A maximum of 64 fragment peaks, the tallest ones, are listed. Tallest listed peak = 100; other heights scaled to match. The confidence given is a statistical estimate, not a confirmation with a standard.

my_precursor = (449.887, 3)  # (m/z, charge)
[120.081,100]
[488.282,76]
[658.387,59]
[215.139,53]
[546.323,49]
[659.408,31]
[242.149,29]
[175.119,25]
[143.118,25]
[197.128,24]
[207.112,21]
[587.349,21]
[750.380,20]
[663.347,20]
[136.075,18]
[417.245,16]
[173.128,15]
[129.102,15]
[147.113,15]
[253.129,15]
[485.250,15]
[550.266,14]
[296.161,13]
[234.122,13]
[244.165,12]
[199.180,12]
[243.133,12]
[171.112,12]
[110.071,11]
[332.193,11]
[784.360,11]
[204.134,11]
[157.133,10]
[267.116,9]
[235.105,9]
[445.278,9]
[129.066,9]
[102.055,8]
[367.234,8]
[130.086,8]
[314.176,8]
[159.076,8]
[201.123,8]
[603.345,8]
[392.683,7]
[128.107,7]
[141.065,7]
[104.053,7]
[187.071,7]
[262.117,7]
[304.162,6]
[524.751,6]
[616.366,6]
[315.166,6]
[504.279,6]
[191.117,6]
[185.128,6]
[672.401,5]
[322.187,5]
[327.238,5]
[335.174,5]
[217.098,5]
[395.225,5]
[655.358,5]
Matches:
#1 GELSYNHALGMR, about even, 60%
#2 another sequence or form, about even, 40%
Ions assigned: immonium E (102.055); immonium M (104.053); immonium H (110.071); immonium Y (136.075); a2 (159.076); y1 (175.119); b2 (187.071); y9^2+ (524.751)
Another precursor seems to contribute: AGLITIQGK (2+, m/z 450.78): b2 (129.066); y1 (147.113); y2 (204.134); b3 (242.149); y3 (332.193); y4 (445.278); y5 (546.323); y6 (659.408)

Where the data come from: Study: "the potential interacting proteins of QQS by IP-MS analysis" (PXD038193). Organism: Arabidopsis thaliana. Cleaved with trypsin. Instrument = LTQ; fragmentation = HCD.